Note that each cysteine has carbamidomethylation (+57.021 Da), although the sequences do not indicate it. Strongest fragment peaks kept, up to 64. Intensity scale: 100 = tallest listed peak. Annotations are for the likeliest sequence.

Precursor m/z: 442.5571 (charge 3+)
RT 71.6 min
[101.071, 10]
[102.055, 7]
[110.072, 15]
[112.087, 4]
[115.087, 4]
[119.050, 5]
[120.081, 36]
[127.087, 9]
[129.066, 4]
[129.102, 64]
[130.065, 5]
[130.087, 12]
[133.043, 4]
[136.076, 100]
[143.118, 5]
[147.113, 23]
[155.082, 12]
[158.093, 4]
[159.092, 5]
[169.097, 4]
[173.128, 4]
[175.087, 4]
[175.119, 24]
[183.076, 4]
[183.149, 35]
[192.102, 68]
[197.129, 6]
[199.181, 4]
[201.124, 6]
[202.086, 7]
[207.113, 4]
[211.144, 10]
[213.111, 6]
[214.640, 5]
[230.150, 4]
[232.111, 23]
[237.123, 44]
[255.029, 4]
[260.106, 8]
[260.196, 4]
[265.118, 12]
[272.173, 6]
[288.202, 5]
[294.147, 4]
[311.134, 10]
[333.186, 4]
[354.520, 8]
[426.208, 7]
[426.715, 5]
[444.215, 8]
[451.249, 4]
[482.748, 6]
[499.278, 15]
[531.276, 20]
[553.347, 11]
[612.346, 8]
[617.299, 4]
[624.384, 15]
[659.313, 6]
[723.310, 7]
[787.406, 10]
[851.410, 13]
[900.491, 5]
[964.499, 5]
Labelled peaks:
m/z 147.113: y1 +K
m/z 294.147: y2 +M(ox)
m/z 723.310: y5 +ENW
m/z 851.410: y6 +K
m/z 426.208: y6^2
m/z 964.499: y7 +L
m/z 482.748: y7^2
m/z 531.276: y8^2 +P
m/z 354.520: y8^3
m/z 265.118: b2 +YT
m/z 129.102: y1-H2O
m/z 130.087: y1-NH3
m/z 230.150: y2-CH4SO
m/z 659.313: y5-CH4SO
m/z 787.406: y6-CH4SO
m/z 900.491: y7-CH4SO
m/z 499.278: y8-CH4SO^2
m/z 237.123: a2
m/z 102.055: imm E
m/z 136.076: imm Y
m/z 159.092: imm W
Best hit: YTPLKENWM(ox)K (99%)
Precursor mass error: +0.7 ppm; Explained intensity: 47%; Cleavages seen: 6 of 9; Protein: RNA-binding protein PNO1 (PNO1, Q9NRX1); Residues: 85-94; Organism: Homo sapiens; Stretches of unproven order: Y1-T2, E6-W8

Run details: Organism(s): Homo sapiens. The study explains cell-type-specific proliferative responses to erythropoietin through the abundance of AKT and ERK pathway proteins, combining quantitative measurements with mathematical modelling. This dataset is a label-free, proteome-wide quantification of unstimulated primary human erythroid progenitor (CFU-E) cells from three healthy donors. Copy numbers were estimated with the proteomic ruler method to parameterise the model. Recorded for this sample: strain: primary erythroid progenitor (CFU-E) cells; material: whole cell lysate; clinical group: healthy donor; treatment: unstimulated, growth factor deprived; method: label-free LC-MS/MS, Q Exactive. enzyme=trypsin. Fragmentation | HCD.